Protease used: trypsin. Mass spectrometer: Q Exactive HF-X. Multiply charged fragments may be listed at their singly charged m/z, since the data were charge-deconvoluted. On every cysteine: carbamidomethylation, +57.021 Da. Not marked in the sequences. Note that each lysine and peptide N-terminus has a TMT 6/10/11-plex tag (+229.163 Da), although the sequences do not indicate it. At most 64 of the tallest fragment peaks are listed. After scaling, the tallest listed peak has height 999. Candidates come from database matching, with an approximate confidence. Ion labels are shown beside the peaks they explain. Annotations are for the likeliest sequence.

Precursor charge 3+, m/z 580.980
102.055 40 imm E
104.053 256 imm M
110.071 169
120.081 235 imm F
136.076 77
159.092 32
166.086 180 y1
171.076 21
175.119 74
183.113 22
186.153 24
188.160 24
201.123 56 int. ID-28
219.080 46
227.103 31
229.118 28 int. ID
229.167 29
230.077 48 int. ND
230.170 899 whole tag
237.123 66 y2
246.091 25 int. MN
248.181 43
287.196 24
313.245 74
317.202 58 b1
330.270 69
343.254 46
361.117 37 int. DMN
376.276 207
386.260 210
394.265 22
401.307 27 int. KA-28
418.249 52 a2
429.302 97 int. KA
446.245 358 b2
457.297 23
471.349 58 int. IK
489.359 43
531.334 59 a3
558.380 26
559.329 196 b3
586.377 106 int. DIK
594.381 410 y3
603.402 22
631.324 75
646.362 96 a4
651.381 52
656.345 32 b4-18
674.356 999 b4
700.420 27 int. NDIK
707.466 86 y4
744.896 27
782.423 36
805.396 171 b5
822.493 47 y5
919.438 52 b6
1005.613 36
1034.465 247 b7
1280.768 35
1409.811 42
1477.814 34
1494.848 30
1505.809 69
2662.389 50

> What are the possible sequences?
  SEIDMNDIKAF (very high)

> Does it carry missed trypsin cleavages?
Number missed: 1, directly after K9.